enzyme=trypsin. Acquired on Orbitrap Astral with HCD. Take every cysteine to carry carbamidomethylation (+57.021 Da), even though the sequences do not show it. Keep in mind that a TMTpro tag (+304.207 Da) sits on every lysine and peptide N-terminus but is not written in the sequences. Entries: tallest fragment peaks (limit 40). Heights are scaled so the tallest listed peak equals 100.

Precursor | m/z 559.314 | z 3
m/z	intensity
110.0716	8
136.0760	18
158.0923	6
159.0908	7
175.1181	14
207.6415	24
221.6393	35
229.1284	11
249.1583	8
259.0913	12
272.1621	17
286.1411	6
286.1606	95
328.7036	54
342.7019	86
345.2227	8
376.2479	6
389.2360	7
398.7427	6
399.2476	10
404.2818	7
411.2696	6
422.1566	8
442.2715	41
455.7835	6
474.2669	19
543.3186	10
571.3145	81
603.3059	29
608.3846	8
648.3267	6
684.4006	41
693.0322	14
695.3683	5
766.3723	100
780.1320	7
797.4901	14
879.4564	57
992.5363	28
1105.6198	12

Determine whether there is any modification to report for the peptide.
Negative.

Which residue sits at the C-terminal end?
R (arginine).

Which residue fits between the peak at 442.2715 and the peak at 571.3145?
A gap of 129.0430 fits glutamate (E), residue mass 129.0426.

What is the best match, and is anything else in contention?
HELLIYEEVAR
Match confidence: 99%

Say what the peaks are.
110.0716 -> immonium H | 136.0760 -> immonium Y | 158.0923 -> y1-NH3 | 175.1181 -> y1 | 221.6393 -> b1++ | 229.1284 -> y2-NH3 | 259.0913 -> EE internal | 286.1606 -> b2++ | 342.7019 -> b3++ | 345.2227 -> y3 | 399.2476 -> b4++ | 422.1566 -> YEE internal | 442.2715 -> b1 | 455.7835 -> b5++ | 474.2669 -> y4 | 543.3186 -> a2 | 571.3145 -> b2 | 603.3059 -> y5 | 684.4006 -> b3 | 766.3723 -> y6 | 797.4901 -> b4 | 879.4564 -> y7 | 992.5363 -> y8 | 1105.6198 -> y9

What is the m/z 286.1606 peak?
Peak at m/z 286.1606, assigned b2++: the first 2 residues (HE), charge 2+.

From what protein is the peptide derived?
MAGUK p55 subfamily member 2 (MPP2, Q14168), residues 358 to 368.